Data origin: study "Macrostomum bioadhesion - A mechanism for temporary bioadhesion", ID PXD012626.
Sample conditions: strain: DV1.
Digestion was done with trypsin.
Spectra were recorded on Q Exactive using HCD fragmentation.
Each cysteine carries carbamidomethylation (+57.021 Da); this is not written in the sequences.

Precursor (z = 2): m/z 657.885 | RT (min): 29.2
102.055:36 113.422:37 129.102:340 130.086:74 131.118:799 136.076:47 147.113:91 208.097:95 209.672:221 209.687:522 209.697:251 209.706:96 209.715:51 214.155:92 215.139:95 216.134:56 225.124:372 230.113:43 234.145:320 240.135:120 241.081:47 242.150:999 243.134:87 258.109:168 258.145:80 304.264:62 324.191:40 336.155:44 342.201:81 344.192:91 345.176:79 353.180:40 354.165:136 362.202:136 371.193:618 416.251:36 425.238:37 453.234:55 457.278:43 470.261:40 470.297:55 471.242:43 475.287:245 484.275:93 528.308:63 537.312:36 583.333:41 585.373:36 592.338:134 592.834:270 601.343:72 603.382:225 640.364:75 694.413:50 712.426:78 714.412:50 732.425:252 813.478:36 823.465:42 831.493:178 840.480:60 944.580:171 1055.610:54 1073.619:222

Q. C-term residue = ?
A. Lysine, i.e. K.

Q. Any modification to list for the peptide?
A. No reportable modification.

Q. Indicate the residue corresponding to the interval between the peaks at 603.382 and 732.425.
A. The distance between the peaks is 129.043, which fits the residue mass of glutamate (E), 129.043.

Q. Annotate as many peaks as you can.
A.
242.150  b2
371.193  b3
225.124  b2-NH3
129.102  y1-H2O
234.145  y2
592.834  y10-NH3^2
732.425  y6
475.287  y4
603.382  y5
1073.619  y9
831.493  y7
944.580  y8
258.109  int(QE)
354.165  b3-NH3
362.202  y3
592.338  y10-H2O^2
240.135  int(EK-H2O)
215.139  int(EL-CO)
484.275  b4
214.155  a2
344.192  y3-H2O
147.113  y1
243.134  int(EL)
342.201  int(ELV)
258.145  int(EK)
345.176  y3-NH3
130.086  y1-NH3
601.343  y10^2
528.308  y9-H2O^2
840.480  b7
216.134  y2-H2O
470.297  int(LVEK)
1055.610  y9-H2O
714.412  y6-H2O
457.278  y4-H2O
230.113  int(QE-CO)
471.242  int(ELVE)
353.180  b3-H2O
324.191  int(ELV-H2O)
470.261  int(QELV)
585.373  y5-H2O
537.312  y9^2
416.251  y7^2
813.478  y7-H2O
102.055  E immonium

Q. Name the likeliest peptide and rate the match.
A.
1. LQELVEKLQSK [very strong]